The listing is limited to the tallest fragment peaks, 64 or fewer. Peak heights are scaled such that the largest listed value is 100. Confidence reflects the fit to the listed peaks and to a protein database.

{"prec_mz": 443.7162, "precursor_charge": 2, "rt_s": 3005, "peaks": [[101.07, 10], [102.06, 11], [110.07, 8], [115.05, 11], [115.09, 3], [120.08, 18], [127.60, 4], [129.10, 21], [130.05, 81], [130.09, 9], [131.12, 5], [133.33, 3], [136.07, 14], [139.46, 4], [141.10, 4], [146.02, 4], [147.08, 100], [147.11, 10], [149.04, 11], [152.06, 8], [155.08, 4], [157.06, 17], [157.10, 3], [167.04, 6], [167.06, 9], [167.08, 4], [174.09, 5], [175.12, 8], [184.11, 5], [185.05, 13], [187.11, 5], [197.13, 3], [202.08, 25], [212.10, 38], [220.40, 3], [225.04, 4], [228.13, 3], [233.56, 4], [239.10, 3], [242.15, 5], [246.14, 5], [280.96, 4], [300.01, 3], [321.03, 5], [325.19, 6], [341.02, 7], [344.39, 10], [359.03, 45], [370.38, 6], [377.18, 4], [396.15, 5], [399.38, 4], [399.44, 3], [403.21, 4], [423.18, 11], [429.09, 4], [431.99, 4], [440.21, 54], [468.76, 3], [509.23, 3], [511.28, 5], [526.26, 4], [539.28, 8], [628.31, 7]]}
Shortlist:
- SNPNLDVQ, good, 95%
Mods: none
Molecular formula: C36H59N11O15
Bond coverage: 4 of 7
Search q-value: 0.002
Source protein: Glycerol-3-phosphate acyltransferase (plsB, P58130)
Specificity: one end was not made by the enzyme
Residues whose order the peaks leave open: S1-N2, P3-L5
Fragment ions: y1 = 147.08, y2 = 246.14, b2 = 202.08, b5 = 526.26, y1-NH3 = 130.05, y2-H2O = 228.13, b2-NH3 = 185.05, b4-NH3 = 396.15, b5-NH3 = 509.23, a2 = 174.09, internal-PNL = 325.19, internal-PNLD = 440.21, internal-PNLDV = 539.28, imm Q = 101.07

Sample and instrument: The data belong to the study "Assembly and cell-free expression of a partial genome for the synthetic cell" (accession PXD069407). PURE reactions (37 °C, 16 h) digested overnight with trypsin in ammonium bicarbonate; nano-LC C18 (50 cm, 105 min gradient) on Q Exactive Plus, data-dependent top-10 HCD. Sample conditions: material: cell-free expression reaction (PURE system); time: 16 h at 37 °C; extract: tryptic digest. Cleavage enzyme: trypsin.